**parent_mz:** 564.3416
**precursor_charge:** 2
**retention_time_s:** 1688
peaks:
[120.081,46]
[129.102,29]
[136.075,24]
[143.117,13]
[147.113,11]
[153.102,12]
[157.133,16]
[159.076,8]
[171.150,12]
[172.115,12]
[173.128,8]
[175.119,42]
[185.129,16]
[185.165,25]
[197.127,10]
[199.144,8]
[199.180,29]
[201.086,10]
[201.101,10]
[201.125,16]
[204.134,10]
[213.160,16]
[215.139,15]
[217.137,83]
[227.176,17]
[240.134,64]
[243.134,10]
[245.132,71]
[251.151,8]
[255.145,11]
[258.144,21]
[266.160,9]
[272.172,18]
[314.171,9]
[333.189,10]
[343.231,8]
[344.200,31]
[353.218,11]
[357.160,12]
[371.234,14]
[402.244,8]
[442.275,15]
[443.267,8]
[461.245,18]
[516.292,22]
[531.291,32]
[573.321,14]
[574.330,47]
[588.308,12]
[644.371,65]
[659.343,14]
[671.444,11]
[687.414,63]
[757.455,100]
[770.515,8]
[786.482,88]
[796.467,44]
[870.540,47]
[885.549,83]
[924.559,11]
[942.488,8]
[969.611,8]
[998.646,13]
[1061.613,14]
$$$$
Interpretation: GTVILLENLR 99%
Molecular formula: C50H90N14O15; Explained intensity: 26%; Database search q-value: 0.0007; Organism: Mus musculus; Order taken from the database: G1-T2, N8-L9
Peak assignments: 175.119 -> y1; 402.244 -> y3; 531.291 -> y4; 644.371 -> y5; 757.455 -> y6; 870.540 -> y7; 969.611 -> y8; 159.076 -> b2; 258.144 -> b3; 240.134 -> b3-H2O; 353.218 -> b4-H2O

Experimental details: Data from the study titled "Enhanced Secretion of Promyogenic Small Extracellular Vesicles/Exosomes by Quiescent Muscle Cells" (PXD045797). Taxonomy: Mus musculus. Experimental condition: strain: C2C12A2 myoblast subclone; material: small extracellular vesicles (exosomes) from culture supernatant; extract: ultracentrifugation exosome pellet, SDS-PAGE in-gel trypsin digest. Protein digestion was performed with trypsin. Spectra from Orbitrap Exploris 240, fragmentation method HCD.